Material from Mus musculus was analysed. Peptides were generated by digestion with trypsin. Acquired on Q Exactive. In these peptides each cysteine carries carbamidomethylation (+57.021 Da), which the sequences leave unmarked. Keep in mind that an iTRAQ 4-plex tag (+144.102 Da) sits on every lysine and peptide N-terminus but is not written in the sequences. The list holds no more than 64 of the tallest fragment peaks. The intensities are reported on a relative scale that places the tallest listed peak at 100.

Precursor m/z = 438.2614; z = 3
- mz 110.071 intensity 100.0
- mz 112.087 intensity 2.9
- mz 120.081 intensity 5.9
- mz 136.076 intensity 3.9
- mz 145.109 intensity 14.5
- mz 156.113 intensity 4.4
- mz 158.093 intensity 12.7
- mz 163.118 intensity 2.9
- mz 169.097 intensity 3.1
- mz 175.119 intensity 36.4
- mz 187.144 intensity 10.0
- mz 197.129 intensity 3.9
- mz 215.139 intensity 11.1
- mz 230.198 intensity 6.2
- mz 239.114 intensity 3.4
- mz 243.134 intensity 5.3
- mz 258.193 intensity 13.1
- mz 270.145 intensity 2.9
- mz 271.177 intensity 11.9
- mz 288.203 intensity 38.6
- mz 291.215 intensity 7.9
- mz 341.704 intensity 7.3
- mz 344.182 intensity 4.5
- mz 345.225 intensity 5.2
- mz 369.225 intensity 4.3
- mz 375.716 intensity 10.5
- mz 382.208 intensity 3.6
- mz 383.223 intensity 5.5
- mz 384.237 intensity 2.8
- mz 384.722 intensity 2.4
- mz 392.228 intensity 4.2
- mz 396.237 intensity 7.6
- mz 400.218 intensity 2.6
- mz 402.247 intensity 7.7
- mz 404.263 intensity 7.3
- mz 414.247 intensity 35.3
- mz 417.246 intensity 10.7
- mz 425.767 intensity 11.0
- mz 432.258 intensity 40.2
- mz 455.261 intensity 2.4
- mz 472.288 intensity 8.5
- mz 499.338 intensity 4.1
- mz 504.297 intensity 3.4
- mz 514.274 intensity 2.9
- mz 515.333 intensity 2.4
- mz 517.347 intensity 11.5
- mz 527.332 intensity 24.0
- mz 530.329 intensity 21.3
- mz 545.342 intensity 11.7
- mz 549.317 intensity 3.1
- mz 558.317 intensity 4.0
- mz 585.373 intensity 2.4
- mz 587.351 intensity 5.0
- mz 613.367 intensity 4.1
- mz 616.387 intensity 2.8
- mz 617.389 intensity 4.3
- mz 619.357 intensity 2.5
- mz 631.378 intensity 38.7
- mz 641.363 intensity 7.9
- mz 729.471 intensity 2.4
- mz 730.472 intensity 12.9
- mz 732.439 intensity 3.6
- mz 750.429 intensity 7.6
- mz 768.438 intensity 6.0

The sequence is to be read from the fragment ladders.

Precursor m/z 438.2614 at 3+ works out to 1311.762 Da neutral mass.

y ladder, starting at 19.018 for water plus a proton, read from the C-terminus:
y1 175.119: +156.101 = R
y2 288.203: +113.084 = L/I
y3 417.246: +129.043 = E
y4 530.329: +113.083 = L/I
y5 631.378: +101.049 = T
y6 768.438: +137.060 = H
Intact peptide (MH+) less the final y ion: 544.33 = residues left unassigned

The b ladder begins at 1.007 (a proton) and is read from the N-terminus:
b1 258.193: +257.186 = L/I with the terminal +144.10
b2 345.225: +87.032 = S
b3 432.258: +87.033 = S
b4 545.342: +113.084 = L/I

With a calculated mass of 1311.763 Da, LSSLHTLELR is the matched peptide. Note that the steps do not separate L from I.

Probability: 99%
Interpreted peaks: H immonium at 110.07, R-NH3 immonium at 112.09, tag ion at 145.11, y1-NH3 at 158.09, y1 at 175.12, int(TL-CO) at 187.14, int(TL-H2O) at 197.13, int(TL) at 215.14, a1 at 230.20, int(HT) at 239.11, int(LE) at 243.13, b1 at 258.19, y2-NH3 at 271.18, y2 at 288.20, b5(2+) at 341.70, int(TLE) at 344.18, b2 at 345.23, y6-H2O(2+) at 375.72, b6-H2O(2+) at 383.22, y6(2+) at 384.72, b6(2+) at 392.23, y3-NH3 at 400.22, a3 at 404.26, b3-H2O at 414.25, y3 at 417.25, b3 at 432.26, a4 at 517.35, b4-H2O at 527.33, y4 at 530.33, b4 at 545.34, y5-H2O at 613.37, y5 at 631.38, y6-H2O at 750.43, y6 at 768.44